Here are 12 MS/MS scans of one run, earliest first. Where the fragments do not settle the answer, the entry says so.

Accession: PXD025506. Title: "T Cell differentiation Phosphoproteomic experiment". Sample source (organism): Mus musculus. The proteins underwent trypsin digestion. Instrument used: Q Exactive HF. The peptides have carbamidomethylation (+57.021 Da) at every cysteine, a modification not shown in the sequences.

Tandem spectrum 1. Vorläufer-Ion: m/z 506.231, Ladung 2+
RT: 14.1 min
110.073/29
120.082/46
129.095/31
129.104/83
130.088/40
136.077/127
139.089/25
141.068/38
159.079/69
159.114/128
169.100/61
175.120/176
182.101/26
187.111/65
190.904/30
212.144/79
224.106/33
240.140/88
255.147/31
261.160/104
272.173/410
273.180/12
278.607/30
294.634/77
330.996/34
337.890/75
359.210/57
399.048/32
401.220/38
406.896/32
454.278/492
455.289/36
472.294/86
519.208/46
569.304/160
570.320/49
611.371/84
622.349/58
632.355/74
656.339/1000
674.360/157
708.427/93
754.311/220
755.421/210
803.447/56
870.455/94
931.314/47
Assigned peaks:
| m/z | ion |
|---|---|
| 175.12 | y1 |
| 272.17 | y2 |
| 754.31 | y6 |
| 159.08 | b2 |
| 255.15 | y2-NH3 |
| 454.28 | y4-H3PO4 |
| 569.30 | y5-H3PO4 |
| 656.34 | y6-H3PO4 |
| 141.07 | b2-H2O |
First choice: ASVSDLS(+79.97)PR (more likely than not, 65%); ASVS(+79.97)DLSPR (less likely, 30%)
Too few site-determining ions to place the modification firmly.
Protein's organism: Mus musculus

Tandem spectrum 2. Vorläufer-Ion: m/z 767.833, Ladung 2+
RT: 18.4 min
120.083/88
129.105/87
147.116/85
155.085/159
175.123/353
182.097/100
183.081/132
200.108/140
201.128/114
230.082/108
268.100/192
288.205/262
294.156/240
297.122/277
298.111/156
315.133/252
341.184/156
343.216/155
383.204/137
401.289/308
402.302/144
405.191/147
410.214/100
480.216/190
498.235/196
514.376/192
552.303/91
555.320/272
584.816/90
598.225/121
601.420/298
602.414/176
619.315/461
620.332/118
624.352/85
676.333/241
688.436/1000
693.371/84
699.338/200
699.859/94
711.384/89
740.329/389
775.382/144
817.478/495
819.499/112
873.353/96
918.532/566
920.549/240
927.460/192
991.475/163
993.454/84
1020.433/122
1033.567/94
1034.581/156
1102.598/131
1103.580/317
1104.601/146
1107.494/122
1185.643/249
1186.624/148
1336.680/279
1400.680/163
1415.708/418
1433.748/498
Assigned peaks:
| m/z | ion |
|---|---|
| 147.12 | y1 |
| 619.32 | y5 |
| 873.35 | y7 |
| 315.13 | b3 |
| 297.12 | b3-H2O |
| 120.08 | imm(F) |
First choice: QADLSFSS(+79.97)PVEM(+15.99)K (about even, 45%); QADLSFS(+79.97)SPVEM(+15.99)K (less likely, 30%); QADLS(+79.97)FSSPVEM(+15.99)K (less likely, 10%)
Too few site-determining ions to place the modification firmly.
Protein's organism: Mus musculus

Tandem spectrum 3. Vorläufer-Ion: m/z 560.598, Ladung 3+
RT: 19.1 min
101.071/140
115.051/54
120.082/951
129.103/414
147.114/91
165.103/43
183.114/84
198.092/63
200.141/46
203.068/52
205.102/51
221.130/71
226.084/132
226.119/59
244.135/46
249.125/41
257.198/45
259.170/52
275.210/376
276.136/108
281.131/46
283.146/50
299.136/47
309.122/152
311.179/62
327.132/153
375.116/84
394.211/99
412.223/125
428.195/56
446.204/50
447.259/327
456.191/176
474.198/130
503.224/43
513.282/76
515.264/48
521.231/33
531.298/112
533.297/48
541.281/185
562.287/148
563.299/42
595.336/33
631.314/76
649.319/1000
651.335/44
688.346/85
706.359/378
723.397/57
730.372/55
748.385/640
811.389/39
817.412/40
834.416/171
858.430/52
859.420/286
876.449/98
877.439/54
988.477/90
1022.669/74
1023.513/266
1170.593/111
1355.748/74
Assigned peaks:
| m/z | ion |
|---|---|
| 147.11 | y1 |
| 275.21 | y2 |
| 447.26 | y4 |
| 562.29 | y5 |
| 649.32 | y6 |
| 748.39 | y7 |
| 876.45 | y8 |
| 1023.51 | y9 |
| 1170.59 | y10 |
| 129.10 | y1-H2O |
| 257.20 | y2-H2O |
| 631.31 | y6-H2O |
| 730.37 | y7-H2O |
| 858.43 | y8-H2O |
| 859.42 | y8-NH3 |
| 183.11 | b2-H3PO4 |
| 412.22 | b4-H3PO4 |
| 706.36 | b6-H3PO4 |
| 834.42 | b7-H3PO4 |
| 203.07 | int(SD) |
| 221.13 | int(TF-CO) |
| 249.13 | int(TF) |
| 276.14 | int(FQ) |
| 375.12 | int(SDGD) |
| 101.07 | imm(Q) |
| 120.08 | imm(F) |
First choice: LS(+79.97)QTFFQVSDGDKK (highly likely, 95%)
Share of listed intensity explained: 69%
Protein's organism: Mus musculus

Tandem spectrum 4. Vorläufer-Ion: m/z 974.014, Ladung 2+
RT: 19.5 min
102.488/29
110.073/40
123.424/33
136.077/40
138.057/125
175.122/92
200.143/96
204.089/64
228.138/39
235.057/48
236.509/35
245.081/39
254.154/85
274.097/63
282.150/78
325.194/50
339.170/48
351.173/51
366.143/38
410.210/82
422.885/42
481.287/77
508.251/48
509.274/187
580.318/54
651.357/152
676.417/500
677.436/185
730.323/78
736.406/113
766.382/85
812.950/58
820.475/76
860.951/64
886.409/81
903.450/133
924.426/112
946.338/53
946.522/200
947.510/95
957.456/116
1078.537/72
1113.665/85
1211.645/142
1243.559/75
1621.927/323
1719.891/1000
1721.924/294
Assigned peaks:
| m/z | ion |
|---|---|
| 676.42 | y6 |
| 508.25 | y9++ |
| 1719.89 | y17 |
| 228.14 | b2 |
| 509.27 | b5 |
| 736.41 | b8 |
| 1621.93 | y17-H3PO4 |
| 200.14 | a2 |
| 339.17 | int(PPSG) |
| 110.07 | imm(H) |
First choice: NLPPSGAVPVTGT(+79.97)PPHVVK (more likely than not, 70%); NLPPSGAVPVT(+79.97)GTPPHVVK (less likely, 20%)
Too few site-determining ions to place the modification firmly.
Protein's organism: Mus musculus

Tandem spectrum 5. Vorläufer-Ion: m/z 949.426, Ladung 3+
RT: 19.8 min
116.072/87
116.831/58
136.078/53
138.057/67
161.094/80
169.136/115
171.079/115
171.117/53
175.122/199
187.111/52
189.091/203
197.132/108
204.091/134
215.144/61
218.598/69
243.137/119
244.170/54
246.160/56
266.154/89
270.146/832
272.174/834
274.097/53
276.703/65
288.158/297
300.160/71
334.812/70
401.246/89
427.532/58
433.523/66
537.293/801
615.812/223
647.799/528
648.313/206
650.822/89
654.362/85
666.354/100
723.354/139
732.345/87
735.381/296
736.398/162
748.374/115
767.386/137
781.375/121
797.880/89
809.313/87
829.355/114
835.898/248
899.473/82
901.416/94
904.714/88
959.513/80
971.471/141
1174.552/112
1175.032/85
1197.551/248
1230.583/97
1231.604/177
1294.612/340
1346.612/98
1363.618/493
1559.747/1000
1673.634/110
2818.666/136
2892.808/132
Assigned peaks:
| m/z | ion |
|---|---|
| 175.12 | y1 |
| 246.16 | y2 |
| 537.29 | y5 |
| 767.39 | y7 |
| 1197.55 | y11 |
| 1294.61 | y12 |
| 647.80 | y12++ |
| 829.36 | y15++ |
| 189.09 | b2 |
| 288.16 | b3 |
| 401.25 | b4 |
| 648.31 | y6-H2O |
| 1363.62 | y13-H3PO4 |
| 1559.75 | y15-H3PO4 |
| 901.42 | y17-H3PO4++ |
| 1174.55 | y23-H3PO4++ |
| 171.08 | b2-H2O |
| 270.15 | b3-H2O |
| 161.09 | a2 |
| 169.14 | int(PV-CO) |
| 187.11 | int(SV) |
| 197.13 | int(PV) |
| 243.14 | int(IE) |
| 300.16 | int(DAI) |
First choice: TSVLGSSEDAIEPVS(+79.97)PPEGM(+15.99)TEPGHAR (highly likely, 90%)
Share of listed intensity explained: 56%
Protein's organism: Mus musculus

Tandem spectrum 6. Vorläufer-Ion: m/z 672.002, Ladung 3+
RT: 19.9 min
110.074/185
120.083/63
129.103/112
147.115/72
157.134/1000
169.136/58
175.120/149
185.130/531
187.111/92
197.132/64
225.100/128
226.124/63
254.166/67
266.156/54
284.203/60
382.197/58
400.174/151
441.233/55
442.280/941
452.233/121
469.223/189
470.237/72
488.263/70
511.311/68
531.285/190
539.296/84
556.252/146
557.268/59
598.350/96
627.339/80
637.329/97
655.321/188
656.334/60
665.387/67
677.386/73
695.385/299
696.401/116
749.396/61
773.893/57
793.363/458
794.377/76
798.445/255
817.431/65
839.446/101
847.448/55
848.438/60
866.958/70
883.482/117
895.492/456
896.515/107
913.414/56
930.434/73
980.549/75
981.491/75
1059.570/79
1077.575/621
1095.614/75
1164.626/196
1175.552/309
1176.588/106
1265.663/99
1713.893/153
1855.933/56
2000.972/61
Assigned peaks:
| m/z | ion |
|---|---|
| 175.12 | y1 |
| 442.28 | y4 |
| 793.36 | y7 |
| 1175.55 | y11 |
| 185.13 | b2 |
| 839.45 | b8 |
| 695.39 | y7-H3PO4 |
| 1077.58 | y11-H3PO4 |
| 539.30 | y11-H3PO4++ |
| 157.13 | a2 |
| 225.10 | int(HS) |
| 469.22 | int(SPFH) |
| 110.07 | imm(H) |
| 120.08 | imm(F) |
First choice: AIVSPFHSPPSTPSS(+79.97)PGIR (highly likely, 85%); AIVSPFHSPPSTPS(+79.97)SPGIR (less likely, 5%)
Too few site-determining ions to place the modification firmly.
Share of listed intensity explained: 51%
Protein's organism: Mus musculus

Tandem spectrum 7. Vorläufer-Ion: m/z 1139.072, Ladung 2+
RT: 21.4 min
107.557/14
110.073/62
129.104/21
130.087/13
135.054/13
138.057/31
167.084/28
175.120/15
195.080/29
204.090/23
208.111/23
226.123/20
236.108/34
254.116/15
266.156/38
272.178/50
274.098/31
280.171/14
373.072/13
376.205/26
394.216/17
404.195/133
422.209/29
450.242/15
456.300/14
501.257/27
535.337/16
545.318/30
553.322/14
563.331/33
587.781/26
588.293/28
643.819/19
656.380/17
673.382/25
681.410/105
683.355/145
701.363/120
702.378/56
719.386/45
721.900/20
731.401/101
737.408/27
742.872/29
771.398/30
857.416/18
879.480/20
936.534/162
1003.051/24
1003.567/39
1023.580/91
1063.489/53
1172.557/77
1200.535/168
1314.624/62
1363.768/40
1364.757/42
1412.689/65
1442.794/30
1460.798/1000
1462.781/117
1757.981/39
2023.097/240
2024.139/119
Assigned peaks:
| m/z | ion |
|---|---|
| 175.12 | y1 |
| 272.18 | y2 |
| 456.30 | y4 |
| 681.41 | y6 |
| 936.53 | y9 |
| 1023.58 | y10 |
| 1363.77 | y14 |
| 1460.80 | y15 |
| 1757.98 | y18 |
| 879.48 | y18++ |
| 2023.10 | y21 |
| 673.38 | y14-H2O++ |
| 1442.79 | y15-H2O |
| 721.90 | y15-H2O++ |
| 1003.05 | y21-H2O++ |
| 1003.57 | y21-NH3++ |
| 254.12 | b3-H3PO4 |
| 422.21 | b5-H3PO4 |
| 719.39 | b8-H3PO4 |
| 226.12 | int(PQ) |
| 450.24 | int(PPAPS) |
First choice: S(+79.97)SPPAPSLPPGSVSPGTPQALPR (about even, 55%); SS(+79.97)PPAPSLPPGSVSPGTPQALPR (less likely, 30%)
Too few site-determining ions to place the modification firmly.
Protein's organism: Mus musculus

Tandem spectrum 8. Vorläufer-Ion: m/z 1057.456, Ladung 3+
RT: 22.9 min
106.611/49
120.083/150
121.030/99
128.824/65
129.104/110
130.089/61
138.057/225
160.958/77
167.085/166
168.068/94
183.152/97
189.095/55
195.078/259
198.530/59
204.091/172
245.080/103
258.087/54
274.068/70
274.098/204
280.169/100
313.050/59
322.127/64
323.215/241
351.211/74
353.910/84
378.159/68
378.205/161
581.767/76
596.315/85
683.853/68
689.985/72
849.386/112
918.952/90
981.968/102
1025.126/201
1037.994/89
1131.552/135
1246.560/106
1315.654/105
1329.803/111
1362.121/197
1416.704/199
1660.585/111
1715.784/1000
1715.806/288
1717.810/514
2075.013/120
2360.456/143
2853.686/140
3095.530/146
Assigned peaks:
| m/z | ion |
|---|---|
| 378.21 | y4 |
| 596.32 | y6 |
| 1131.55 | y10 |
| 1715.81 | y16 |
| 129.10 | y1-H2O |
| 130.09 | y1-NH3 |
| 351.21 | b4-H3PO4 |
| 120.08 | imm(F) |
First choice: AS(+79.97)PITNDGEDEFVPSDGLDKDEYAFSSGK (about even, 55%)

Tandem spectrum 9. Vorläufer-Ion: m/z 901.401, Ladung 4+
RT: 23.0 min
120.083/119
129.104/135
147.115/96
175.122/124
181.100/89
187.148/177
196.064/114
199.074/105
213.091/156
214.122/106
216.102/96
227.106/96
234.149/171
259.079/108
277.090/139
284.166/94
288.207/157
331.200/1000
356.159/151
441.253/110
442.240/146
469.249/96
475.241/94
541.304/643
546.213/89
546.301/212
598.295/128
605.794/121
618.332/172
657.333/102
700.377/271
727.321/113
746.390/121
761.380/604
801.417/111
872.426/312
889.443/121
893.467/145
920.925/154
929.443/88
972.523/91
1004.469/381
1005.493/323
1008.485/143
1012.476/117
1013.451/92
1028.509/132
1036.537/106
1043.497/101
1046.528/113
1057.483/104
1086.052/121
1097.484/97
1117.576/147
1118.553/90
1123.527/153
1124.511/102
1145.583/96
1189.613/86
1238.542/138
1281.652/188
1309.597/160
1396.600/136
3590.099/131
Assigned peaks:
| m/z | ion |
|---|---|
| 147.12 | y1 |
| 234.15 | y2 |
| 331.20 | y3 |
| 546.30 | y5 |
| 761.38 | y7 |
| 889.44 | y8 |
| 1004.47 | y9 |
| 1117.58 | y10 |
| 277.09 | b2 |
| 1124.51 | b20++ |
| 129.10 | y1-H2O |
| 441.25 | y4-H2O |
| 442.24 | y4-NH3 |
| 657.33 | y6-NH3 |
| 872.43 | y8-NH3 |
| 213.09 | b2-CH4SO |
| 259.08 | b2-H2O |
| 727.32 | b7-H2O |
| 356.16 | int(PGSN) |
| 469.25 | int(PGSNI) |
First choice: EM(+15.99)PGSNIESS(+79.97)PEVEERPAVLS(+79.97)ALDQSQSQPSK (less likely, 25%); EM(+15.99)PGS(+79.97)NIESS(+79.97)PEVEERPAVLSALDQSQSQPSK (less likely, 25%); EM(+15.99)PGSNIES(+79.97)S(+79.97)PEVEERPAVLSALDQSQSQPSK (less likely, 20%); EM(+15.99)PGS(+79.97)NIESSPEVEERPAVLS(+79.97)ALDQSQSQPSK (less likely, 5%)
Too few site-determining ions to place the modification firmly.

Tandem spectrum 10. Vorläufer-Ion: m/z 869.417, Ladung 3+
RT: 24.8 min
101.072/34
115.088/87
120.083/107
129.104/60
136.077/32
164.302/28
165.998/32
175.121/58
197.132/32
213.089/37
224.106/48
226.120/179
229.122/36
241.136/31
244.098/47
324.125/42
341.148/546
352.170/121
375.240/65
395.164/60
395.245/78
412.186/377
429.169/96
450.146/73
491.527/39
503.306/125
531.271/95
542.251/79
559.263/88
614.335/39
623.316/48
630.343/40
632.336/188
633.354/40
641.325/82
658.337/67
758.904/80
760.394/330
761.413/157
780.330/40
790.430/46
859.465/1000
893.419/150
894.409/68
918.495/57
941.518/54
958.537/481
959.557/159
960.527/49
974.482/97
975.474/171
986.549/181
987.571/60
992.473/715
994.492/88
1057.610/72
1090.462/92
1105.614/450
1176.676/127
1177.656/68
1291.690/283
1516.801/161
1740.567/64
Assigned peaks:
| m/z | ion |
|---|---|
| 175.12 | y1 |
| 375.24 | y3 |
| 503.31 | y4 |
| 632.34 | y5 |
| 760.39 | y6 |
| 859.47 | y7 |
| 958.54 | y8 |
| 1105.61 | y9 |
| 1176.68 | y10 |
| 1291.69 | y11 |
| 1516.80 | y13 |
| 758.90 | y13++ |
| 450.15 | b4 |
| 1090.46 | b10 |
| 614.34 | y5-H2O |
| 941.52 | y8-NH3 |
| 224.11 | b3-H3PO4 |
| 352.17 | b4-H3PO4 |
| 780.33 | b8-H3PO4 |
| 893.42 | b9-H3PO4 |
| 992.47 | b10-H3PO4 |
| 197.13 | int(VP) |
| 226.12 | int(QP) |
| 229.12 | int(DL) |
| 244.10 | int(QD) |
| 341.15 | int(PQD) |
| 412.19 | int(PQDA) |
| 429.17 | int(PSED) |
| 542.25 | int(PSEDL) |
| 559.26 | int(PQDAF) |
| 641.33 | int(PSEDLV) |
| 101.07 | imm(Q) |
| 120.08 | imm(F) |
First choice: S(+79.97)PGQPSEDLVPQDAFVVQEQSIR (almost certain, 99%)
Share of listed intensity explained: 75%
Protein's organism: Mus musculus

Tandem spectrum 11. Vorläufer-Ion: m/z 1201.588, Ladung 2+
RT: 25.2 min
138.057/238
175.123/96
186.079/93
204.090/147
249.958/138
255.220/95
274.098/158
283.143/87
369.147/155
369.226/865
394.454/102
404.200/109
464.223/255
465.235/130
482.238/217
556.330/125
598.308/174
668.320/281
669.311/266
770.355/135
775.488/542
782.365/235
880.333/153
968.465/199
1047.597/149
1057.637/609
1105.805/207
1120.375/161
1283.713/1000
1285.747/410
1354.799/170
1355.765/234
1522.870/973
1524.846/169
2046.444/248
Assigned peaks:
| m/z | ion |
|---|---|
| 369.23 | y3 |
| 775.49 | y7 |
| 1283.71 | y12 |
| 880.33 | b7 |
| 369.15 | b4-H3PO4 |
First choice: S(+79.97)DPSLWNPAAPEPGQPPLVPPR (less likely, 35%); SDPS(+79.97)LWNPAAPEPGQPPLVPPR (less likely, 25%)
Too few site-determining ions to place the modification firmly.

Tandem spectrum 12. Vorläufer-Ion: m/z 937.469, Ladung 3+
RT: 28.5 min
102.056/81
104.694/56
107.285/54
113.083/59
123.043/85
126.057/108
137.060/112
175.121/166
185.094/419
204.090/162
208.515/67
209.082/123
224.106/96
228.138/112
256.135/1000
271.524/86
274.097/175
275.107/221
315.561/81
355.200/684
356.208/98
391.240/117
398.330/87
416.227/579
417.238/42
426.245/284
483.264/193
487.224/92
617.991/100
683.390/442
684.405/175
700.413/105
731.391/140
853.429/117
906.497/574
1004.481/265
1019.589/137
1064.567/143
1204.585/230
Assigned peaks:
| m/z | ion |
|---|---|
| 175.12 | y1 |
| 416.23 | y4 |
| 683.39 | y7 |
| 1004.48 | y10 |
| 1204.59 | y12 |
| 185.09 | b2 |
| 256.14 | b3 |
| 355.20 | b4 |
| 426.25 | b5 |
| 483.26 | b6 |
| 906.50 | y10-H3PO4 |
| 228.14 | a3 |
| 102.06 | imm(E) |
First choice: (+42.01)-AAAVAGPLAAGGEEAAASVSLPGS(+79.97)PGLPGSR (highly likely, 90%)
Share of listed intensity explained: 64%